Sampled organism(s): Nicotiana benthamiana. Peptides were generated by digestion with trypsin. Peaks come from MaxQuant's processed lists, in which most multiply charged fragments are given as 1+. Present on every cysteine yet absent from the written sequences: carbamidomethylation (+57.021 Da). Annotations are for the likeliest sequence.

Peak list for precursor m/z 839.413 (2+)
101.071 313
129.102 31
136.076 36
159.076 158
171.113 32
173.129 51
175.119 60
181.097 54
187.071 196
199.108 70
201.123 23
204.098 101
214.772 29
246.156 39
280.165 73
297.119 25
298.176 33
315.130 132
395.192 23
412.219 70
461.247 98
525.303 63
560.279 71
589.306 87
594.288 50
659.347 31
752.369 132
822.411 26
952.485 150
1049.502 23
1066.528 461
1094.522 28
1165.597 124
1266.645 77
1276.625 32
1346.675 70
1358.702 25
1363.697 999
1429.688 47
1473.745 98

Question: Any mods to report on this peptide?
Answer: None to report.

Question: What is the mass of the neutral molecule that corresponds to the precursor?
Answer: Applying (m/z − 1.00728) × 2 yields 1676.811 Da.

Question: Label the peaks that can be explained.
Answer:
immonium Q: 101.071
immonium Y: 136.076
a2: 159.076
int PT-CO: 171.113
int TV-CO: 173.129
y1: 175.119
int PT-H2O: 181.097
b2: 187.071
int PT: 199.108
int TV: 201.123
y2: 246.156
int PTV-H2O: 280.165
b3-H2O: 297.119
int PTV: 298.176
b3: 315.130
int PTVN: 412.219
y5: 461.247
int PTVNL: 525.303
y6: 589.306
b6-H2O: 594.288
y7: 752.369
y9: 952.485
y10-NH3: 1049.502
y10: 1066.528
y11: 1165.597
y12: 1266.645
y13-NH3: 1346.675
y13: 1363.697
y14-H2O: 1473.745

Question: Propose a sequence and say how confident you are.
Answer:
  DAQPTVNLSYQGSAAR	99%

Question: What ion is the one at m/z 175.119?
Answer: The ion at m/z 175.119 is y1, corresponding to the last residue (R), charge 1+.

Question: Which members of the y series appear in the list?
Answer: y1, y2, y5, y6, y7, y9, y10, y11, y12 and y13.